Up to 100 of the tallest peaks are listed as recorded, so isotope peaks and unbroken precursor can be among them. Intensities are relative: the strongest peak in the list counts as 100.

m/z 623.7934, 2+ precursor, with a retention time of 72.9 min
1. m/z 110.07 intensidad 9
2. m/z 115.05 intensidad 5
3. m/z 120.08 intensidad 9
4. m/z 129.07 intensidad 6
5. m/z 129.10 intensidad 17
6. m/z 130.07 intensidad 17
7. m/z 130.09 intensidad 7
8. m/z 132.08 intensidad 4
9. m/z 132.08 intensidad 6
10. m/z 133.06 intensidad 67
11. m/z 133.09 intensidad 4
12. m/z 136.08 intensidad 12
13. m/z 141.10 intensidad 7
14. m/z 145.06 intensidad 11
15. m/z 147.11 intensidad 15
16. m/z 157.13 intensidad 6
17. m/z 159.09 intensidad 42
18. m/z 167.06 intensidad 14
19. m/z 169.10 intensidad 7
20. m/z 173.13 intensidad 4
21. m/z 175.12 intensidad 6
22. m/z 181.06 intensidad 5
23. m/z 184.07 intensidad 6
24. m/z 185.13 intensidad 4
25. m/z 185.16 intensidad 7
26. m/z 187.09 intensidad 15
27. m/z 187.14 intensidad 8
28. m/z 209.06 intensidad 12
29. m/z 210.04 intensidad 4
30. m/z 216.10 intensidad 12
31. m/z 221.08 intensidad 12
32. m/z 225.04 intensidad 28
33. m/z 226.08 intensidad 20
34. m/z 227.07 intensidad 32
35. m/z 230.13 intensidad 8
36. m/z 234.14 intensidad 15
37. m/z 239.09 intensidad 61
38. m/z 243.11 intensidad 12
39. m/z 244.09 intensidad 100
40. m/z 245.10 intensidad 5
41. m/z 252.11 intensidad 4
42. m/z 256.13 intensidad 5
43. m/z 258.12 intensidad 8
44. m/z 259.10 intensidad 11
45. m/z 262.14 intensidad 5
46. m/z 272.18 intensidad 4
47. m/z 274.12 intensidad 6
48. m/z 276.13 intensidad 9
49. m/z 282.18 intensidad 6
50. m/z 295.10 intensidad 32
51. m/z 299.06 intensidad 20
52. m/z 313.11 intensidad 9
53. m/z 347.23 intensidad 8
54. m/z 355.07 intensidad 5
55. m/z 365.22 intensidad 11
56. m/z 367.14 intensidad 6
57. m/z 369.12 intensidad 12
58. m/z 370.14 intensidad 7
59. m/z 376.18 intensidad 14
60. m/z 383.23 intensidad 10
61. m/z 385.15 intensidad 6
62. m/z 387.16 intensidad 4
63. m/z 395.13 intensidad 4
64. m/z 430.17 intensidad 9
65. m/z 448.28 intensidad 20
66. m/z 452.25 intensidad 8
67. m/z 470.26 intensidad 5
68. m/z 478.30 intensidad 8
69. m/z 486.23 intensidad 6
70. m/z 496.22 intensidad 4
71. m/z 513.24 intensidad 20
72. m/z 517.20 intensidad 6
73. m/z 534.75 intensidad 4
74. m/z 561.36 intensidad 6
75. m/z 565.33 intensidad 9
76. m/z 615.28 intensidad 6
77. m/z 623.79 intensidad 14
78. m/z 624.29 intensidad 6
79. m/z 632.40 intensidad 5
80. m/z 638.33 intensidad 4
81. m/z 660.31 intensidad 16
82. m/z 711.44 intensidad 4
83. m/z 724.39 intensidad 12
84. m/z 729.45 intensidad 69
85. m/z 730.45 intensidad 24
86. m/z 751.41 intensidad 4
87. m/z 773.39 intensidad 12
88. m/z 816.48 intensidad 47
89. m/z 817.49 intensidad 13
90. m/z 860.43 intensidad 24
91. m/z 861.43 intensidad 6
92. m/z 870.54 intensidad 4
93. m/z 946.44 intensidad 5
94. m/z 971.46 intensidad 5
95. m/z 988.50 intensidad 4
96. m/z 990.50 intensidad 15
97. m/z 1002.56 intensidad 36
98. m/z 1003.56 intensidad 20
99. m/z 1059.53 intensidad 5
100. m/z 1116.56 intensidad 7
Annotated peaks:
  147.11 y1
  262.14 y2
  376.18 y3
  513.24 y4
  660.31 y5
  773.39 y6
  860.43 y7
  145.06 b2
  259.10 b3
  387.16 b4
  129.10 y1-H2O
  130.09 y1-NH3
  496.22 y4-NH3
  971.46 y8-NH3
  486.23 y8-NH3^2
  370.14 b4-NH3
  615.28 precursor-NH3^2
  623.79 precursor^2
  110.07 H immonium
  120.08 F immonium
  624.29 precursor^2 iso1
  861.43 y7 iso1
Plausible peptides: {"SGNQSLFHNDK": 0.99}
Mods: none
Elemental formula: C52H79N17O19
Theoretical neutral mass: 1245.5738 Da
Precursor mass error: -1.3 ppm
Explained intensity: 17%
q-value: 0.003
Protein: Cytochrome c oxidase, subunit VIa/COX13 (A0A0F7SHP4)
Location: 133-143
Neutral mass: 1245.572 Da
Order taken from the database: S1-G2

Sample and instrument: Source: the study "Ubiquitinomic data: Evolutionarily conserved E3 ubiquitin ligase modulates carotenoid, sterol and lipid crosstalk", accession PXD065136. The sample is from Phaffia rhodozyma. Recorded for this sample: strain: CBS 6938; genotype: wild type; material: cells; time: 12 h culture; extract: K-ε-GG ubiquitin remnant peptide enrichment. Digested with trypsin. Note that the data were acquired on Q Exactive HF-X with HCD fragmentation.